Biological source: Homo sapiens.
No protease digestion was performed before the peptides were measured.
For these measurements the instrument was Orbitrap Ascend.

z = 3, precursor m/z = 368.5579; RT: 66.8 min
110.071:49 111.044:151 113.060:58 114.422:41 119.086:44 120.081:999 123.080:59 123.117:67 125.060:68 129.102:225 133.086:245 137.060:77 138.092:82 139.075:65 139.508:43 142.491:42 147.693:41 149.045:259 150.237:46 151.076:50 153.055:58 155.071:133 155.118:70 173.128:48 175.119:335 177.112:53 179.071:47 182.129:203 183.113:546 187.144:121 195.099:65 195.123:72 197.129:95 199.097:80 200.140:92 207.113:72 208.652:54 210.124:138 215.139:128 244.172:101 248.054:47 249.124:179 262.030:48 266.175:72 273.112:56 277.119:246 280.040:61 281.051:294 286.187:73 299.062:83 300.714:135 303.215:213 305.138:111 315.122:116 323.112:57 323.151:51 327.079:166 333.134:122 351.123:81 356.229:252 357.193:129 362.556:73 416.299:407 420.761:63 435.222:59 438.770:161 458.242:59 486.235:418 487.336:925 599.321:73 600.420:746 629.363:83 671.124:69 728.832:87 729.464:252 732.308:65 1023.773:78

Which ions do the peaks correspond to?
{"Imm-F": 120.081, "y1": 175.119, "a2": 200.140, "y3(2+)": 208.652, "b2-H2O": 210.124, "y4(2+)": 244.172, "FE-CO internal": 249.124, "FE internal": 277.119, "y2-NH3": 286.187, "y5(2+)": 300.714, "y2": 303.215, "y6-H2O(2+)": 356.229, "b3-H2O": 357.193, "parent-H2O(3+)": 362.556, "y3": 416.299, "y7(2+)": 438.770, "b4-H2O": 486.235, "y4": 487.336, "b5-H2O": 599.321, "y5": 600.420, "y6": 729.464}

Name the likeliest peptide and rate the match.
QVFEIALKR, high

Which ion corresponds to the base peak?
m/z 120.081 is labelled Imm-F, which refers to the immonium ion of phenylalanine.

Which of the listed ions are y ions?
y1, y2, y3, y4, y5, y6 and y7.